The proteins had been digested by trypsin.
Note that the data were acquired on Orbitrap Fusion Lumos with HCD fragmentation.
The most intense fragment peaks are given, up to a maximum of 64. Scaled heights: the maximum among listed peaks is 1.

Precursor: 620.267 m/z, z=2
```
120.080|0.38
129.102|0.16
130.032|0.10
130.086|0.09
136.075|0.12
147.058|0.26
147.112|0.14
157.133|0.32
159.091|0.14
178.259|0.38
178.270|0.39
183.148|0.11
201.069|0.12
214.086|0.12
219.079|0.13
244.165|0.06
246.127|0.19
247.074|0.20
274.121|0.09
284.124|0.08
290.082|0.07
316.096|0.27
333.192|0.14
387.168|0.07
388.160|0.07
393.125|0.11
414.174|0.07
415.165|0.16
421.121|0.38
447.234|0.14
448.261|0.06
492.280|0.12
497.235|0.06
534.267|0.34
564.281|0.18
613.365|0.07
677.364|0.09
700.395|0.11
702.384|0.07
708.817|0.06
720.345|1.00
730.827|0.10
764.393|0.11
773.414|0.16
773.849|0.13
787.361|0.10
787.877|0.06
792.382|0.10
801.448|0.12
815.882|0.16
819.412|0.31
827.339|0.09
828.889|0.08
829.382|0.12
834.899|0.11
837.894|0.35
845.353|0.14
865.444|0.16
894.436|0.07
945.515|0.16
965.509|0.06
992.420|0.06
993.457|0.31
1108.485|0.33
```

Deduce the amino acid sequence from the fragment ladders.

The precursor appears at m/z 620.267 with charge 2+; its neutral mass is 1238.519 Da.

y fragments, read from the C-terminus, starting with one water and one proton (19.018):
y1 147.112: +128.094 = K
y2 333.192: +186.080 = W
y3 447.234: +114.042 = N
y4 534.267: +87.033 = S
y5 720.345: +186.078 = W
y6 819.412: +99.067 = V
y 993.457: +174.045 = a gap consistent with S + S
y 1108.485: +115.028 = D
Whole peptide (MH+) minus the last y ion: 131.04 = M

b ladder from the N-terminus, baseline proton = 1.007:
b2 247.074: +246.067 = a mass that would fit D + M
b 421.121: +174.047 = a gap consistent with S + S

That gives MD{174.047}VWSNWK; these steps do not settle the rest.

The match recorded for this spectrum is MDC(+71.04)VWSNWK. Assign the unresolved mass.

The gap of 174.047 is C(+71.04), calculated 174.046.
Calculated mass 1238.521 Da; observed 1238.519 Da.

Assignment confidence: highly likely
Peak labels:
720.345  y5+
421.121  b3+
534.267  y4+
1108.485  y8+
819.412  y6+
993.457  y7+
247.074  b2+
129.102  y1-H2O+
447.234  y3+
159.091  imm W
147.112  y1+
333.192  y2+
219.079  a2+
393.125  a3+
130.086  y1-NH3+
388.160  WSN internal
497.235  y7++